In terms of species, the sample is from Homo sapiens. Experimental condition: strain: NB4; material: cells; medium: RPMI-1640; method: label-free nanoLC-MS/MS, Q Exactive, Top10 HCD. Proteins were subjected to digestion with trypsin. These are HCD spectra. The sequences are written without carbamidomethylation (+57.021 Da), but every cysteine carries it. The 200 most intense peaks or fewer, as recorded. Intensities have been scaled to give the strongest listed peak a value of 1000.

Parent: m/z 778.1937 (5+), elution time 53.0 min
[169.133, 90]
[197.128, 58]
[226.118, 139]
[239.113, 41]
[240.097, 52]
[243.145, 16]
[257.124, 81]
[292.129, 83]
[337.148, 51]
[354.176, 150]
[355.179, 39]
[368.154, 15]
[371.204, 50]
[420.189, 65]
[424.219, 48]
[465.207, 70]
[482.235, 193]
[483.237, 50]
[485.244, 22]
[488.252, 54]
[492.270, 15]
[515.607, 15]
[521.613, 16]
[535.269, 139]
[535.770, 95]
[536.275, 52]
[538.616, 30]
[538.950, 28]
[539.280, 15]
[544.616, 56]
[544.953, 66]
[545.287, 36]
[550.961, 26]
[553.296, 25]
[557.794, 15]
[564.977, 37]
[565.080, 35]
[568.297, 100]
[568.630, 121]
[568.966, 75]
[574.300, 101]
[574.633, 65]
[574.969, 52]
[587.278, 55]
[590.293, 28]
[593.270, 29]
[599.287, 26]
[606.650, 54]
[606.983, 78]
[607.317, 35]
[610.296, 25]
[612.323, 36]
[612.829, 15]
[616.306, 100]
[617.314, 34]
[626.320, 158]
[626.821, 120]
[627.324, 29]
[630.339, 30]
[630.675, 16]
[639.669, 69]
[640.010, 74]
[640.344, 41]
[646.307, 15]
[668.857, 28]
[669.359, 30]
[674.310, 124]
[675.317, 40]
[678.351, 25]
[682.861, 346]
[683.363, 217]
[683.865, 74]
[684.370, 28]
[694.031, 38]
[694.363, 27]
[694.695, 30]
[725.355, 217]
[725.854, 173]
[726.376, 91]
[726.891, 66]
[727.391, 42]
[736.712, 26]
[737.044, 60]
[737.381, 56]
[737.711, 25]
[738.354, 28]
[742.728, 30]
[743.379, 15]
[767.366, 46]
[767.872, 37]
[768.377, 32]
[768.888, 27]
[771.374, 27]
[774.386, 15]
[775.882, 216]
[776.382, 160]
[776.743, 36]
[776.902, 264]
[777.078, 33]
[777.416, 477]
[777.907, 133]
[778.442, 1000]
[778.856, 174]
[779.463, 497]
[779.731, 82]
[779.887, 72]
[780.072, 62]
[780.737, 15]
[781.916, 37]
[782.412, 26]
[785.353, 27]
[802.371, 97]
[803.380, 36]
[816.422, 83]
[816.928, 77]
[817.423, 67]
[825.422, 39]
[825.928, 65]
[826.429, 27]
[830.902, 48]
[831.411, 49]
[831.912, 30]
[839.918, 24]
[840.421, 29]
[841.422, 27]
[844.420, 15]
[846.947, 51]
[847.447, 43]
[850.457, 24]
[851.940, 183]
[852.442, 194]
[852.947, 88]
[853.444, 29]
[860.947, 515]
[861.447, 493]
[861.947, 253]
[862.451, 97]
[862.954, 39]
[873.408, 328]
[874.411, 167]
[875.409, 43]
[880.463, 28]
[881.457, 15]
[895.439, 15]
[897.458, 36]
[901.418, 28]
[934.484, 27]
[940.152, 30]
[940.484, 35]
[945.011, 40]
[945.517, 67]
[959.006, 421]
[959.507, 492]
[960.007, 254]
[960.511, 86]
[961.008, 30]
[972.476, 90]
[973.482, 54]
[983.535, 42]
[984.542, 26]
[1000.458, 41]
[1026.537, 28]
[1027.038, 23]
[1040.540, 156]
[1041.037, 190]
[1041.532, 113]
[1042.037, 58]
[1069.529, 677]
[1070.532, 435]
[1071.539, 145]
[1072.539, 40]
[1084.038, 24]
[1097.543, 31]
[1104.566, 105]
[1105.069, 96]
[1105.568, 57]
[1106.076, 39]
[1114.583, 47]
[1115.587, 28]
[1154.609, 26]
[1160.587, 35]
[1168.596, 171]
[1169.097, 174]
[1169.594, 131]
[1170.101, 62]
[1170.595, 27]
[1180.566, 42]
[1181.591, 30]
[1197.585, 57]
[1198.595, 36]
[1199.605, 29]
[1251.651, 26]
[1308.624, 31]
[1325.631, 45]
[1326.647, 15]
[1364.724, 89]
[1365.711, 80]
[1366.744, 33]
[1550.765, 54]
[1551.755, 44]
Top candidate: RPLEQQQPHHIPTSAPVYQQPQQQPVAQSYGGYK via the M+1 peak
Confidence: probable
PTMs: none
Calculated monoisotopic mass: 3884.9347 Da
Matched intensity: 67%
Cleavages seen: 20 of 33
Protein match: LIM and SH3 domain protein 1 (LASP1, Q14847)
Order not fixed by the main ion series: R1-Q7, P8-H9, P12-T13, P21-Q23, G31-K34
Identified fragments: 424.219 is y4 | 587.278 is y5 | 674.310 is y6 | 802.371 is y7 | 873.408 is y8 | 972.476 is y9 | 1069.529 is y10 | 535.269 is y10++ | 1197.585 is y11 | 1550.765 is y14 | 775.882 is y14++ | 839.918 is y15++ | 880.463 is b7 | 1114.583 is b9 | 557.794 is b9++ | 626.320 is b10++ | 1364.724 is b11 | 682.861 is b11++ | 781.916 is b13++ | 521.613 is b13+++ | 825.422 is b14++ | 860.947 is b15++ | 574.300 is b15+++ | 606.650 is b16+++ | 959.006 is b17++ | 639.669 is b17+++ | 1040.540 is b18++ | 694.031 is b18+++ | 1104.566 is b19++ | 736.712 is b19+++ | 1168.596 is b20++ | 785.353 is y7-NH3 | 1180.566 is y11-NH3 | 590.293 is y11-H2O++ | 1308.624 is y12-NH3 | 767.366 is y14-NH3++ | 830.902 is y15-H2O++ | 1097.543 is b9-NH3 | 816.422 is b14-H2O++ | 851.940 is b15-H2O++ | 774.386 is parent-H2O^5 | 169.133 is int. PV-CO | 197.128 is int. PV | 226.118 is int. QP | 257.124 is int. QQ | 292.129 is int. YQ | 354.176 is int. QQP | 420.189 is int. YQQ | 482.235 is int. QQQP | 488.252 is int. PVYQ | 553.296 is int. PTSAPV | 616.306 is int. PVYQQ | 678.351 is int. PQQQPV | 683.363 is int. PHHIPT | 355.179 is int. QQP iso1 | 483.237 is int. QQQP iso1 | 535.770 is y10++ iso1 | 536.275 is y10++ iso2 | 574.633 is b15+++ iso1 | 574.969 is b15+++ iso2 | 606.983 is b16+++ iso1 | 607.317 is b16+++ iso2 | 617.314 is int. PVYQQ iso1 | 626.821 is b10++ iso1 | 627.324 is b10++ iso2 | 640.010 is b17+++ iso1 | 640.344 is b17+++ iso2 | 675.317 is y6 iso1 | 684.370 is int. PHHIPT iso1 | 694.363 is b18+++ iso1 | 694.695 is b18+++ iso2 | 737.044 is b19+++ iso1 | 737.381 is b19+++ iso2 | 737.711 is b19+++ iso3 | 767.872 is y14-NH3++ iso1 | 768.377 is y14-NH3++ iso2 | 776.382 is y14++ iso1 | 782.412 is b13++ iso1 | 803.380 is y7 iso1 | 816.928 is b14-H2O++ iso1 | 817.423 is b14-H2O++ iso2 | 825.928 is b14++ iso1 | 826.429 is b14++ iso2 | 831.411 is y15-H2O++ iso1 | 831.912 is y15-H2O++ iso2 | 840.421 is y15++ iso1 | 852.442 is b15-H2O++ iso1 | 852.947 is b15-H2O++ iso2 | 853.444 is b15-H2O++ iso3 | 861.447 is b15++ iso1 | 861.947 is b15++ iso2 | 862.451 is b15++ iso3 | 874.411 is y8 iso1 | 875.409 is y8 iso2 | 959.507 is b17++ iso1 | 960.007 is b17++ iso2 | 960.511 is b17++ iso3 | 973.482 is y9 iso1 | 1041.037 is b18++ iso1 | 1041.532 is b18++ iso2 | 1042.037 is b18++ iso3 | 1070.532 is y10 iso1 | 1071.539 is y10 iso2 | 1072.539 is y10 iso3 | 1105.069 is b19++ iso1 | 1105.568 is b19++ iso2 | 1106.076 is b19++ iso3 | 1115.587 is b9 iso1 | 1169.097 is b20++ iso1 | 1169.594 is b20++ iso2 | 1170.101 is b20++ iso3 | 1198.595 is y11 iso1 | 1199.605 is y11 iso2 | 1551.755 is y14 iso1